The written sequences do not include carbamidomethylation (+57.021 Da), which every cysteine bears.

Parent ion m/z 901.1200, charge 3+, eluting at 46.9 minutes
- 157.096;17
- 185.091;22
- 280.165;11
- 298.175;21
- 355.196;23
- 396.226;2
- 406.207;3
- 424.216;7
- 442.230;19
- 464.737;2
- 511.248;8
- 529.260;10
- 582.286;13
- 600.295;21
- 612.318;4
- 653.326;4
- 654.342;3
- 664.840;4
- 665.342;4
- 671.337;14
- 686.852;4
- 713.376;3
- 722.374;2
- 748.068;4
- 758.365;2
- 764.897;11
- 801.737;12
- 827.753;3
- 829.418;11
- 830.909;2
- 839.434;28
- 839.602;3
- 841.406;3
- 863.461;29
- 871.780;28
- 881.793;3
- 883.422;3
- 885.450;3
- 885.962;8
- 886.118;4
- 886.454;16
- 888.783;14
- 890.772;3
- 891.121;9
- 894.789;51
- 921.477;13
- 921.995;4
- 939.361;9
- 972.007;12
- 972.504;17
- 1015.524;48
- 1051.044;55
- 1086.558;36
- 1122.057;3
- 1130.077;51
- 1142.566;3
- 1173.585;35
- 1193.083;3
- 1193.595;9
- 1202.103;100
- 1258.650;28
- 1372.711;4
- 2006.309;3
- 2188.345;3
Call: SPLGSSAASTALERPSFLSQTGHGVSR isolated at M+1
Conf.: 90%
Calculated mass: 2699.3627 Da
Matched intensity: 85%
Protein: F-BAR domain only protein 1 (FCHO1, O14526)
Location: 587-613
Order not shown by the fragments: P15-L18, S19-Q20, G22-R27
Matched peaks:
y6: 612.318
y7: 713.376
y9++: 464.737
y13: 1372.711
y13++: 686.852
y14++: 764.897
y15++: 829.418
y16++: 885.962
y17++: 921.477
y18++: 972.007
y19++: 1015.524
y20++: 1051.044
y21++: 1086.558
y22++: 1130.077
y23++: 1173.585
y24++: 1202.103
y24+++: 801.737
y25++: 1258.650
y25+++: 839.434
y26+++: 871.780
b2: 185.091
b3: 298.175
b4: 355.196
b5: 442.230
b6: 529.260
b7: 600.295
b8: 671.337
b9: 758.365
b14++: 664.840
y24-H2O++: 1193.083
y24-NH3++: 1193.595
b3-H2O: 280.165
b5-H2O: 424.216
b6-H2O: 511.248
b7-H2O: 582.286
b8-H2O: 653.326
b10-H2O: 841.406
a2: 157.096
parent-H2O+++: 894.789
b14++ M+1: 665.342
y18++ M+1: 972.504

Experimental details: The sample was prepared from Homo sapiens. Fragmentation used: HCD.